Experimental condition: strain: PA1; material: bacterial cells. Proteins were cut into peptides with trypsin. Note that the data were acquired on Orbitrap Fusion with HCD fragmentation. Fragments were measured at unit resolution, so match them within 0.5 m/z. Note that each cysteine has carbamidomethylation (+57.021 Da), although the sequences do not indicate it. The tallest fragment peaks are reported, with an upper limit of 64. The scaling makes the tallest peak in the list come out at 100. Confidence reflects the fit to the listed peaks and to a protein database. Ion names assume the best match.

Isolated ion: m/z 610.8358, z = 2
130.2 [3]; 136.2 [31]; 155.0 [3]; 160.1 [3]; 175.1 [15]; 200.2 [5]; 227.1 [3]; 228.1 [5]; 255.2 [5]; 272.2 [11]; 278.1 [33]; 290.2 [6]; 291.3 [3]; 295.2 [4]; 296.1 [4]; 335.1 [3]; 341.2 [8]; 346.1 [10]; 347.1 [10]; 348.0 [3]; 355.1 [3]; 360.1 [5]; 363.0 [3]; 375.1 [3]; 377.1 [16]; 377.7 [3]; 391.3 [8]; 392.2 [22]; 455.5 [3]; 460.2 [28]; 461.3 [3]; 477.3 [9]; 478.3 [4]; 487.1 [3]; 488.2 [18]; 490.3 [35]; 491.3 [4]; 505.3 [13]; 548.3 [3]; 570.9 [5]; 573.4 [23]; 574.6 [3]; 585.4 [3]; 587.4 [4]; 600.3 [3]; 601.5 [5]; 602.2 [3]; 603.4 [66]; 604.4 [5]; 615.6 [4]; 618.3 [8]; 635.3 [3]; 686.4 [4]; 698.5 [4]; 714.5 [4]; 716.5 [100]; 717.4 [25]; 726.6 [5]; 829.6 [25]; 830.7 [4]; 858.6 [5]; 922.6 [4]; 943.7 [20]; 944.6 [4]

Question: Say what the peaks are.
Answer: 175.1 -> y1 | 290.2 -> y2 | 377.1 -> y3 | 490.3 -> y4 | 603.4 -> y5 | 716.5 -> y6 | 829.6 -> y7 | 943.7 -> y8 | 278.1 -> b3 | 392.2 -> b4 | 505.3 -> b5 | 618.3 -> b6 | 272.2 -> y2-H2O | 585.4 -> y5-H2O | 698.5 -> y6-H2O | 573.4 -> y10-H2O++ | 375.1 -> b4-NH3 | 488.2 -> b5-NH3 | 600.3 -> b6-H2O | 714.5 -> b7-NH3 | 477.3 -> a5 | 136.2 -> imm(Y) | 491.3 -> y4 M+1 | 604.4 -> y5 M+1 | 717.4 -> y6 M+1 | 830.7 -> y7 M+1 | 944.6 -> y8 M+1

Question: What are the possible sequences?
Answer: GGYNIIILSDR
Probability: 99%

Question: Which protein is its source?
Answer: Glutamate synthase [NADPH] large chain (gltB, A0AAX3WCW4), residues 655 to 665; it is shared, with other genes numbering 2.

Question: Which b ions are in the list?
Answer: b3, b4, b5 and b6.

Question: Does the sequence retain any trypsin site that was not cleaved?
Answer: None present.

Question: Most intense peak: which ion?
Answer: It is y6 at m/z 716.5: the last 6 residues (IILSDR), charge 1+.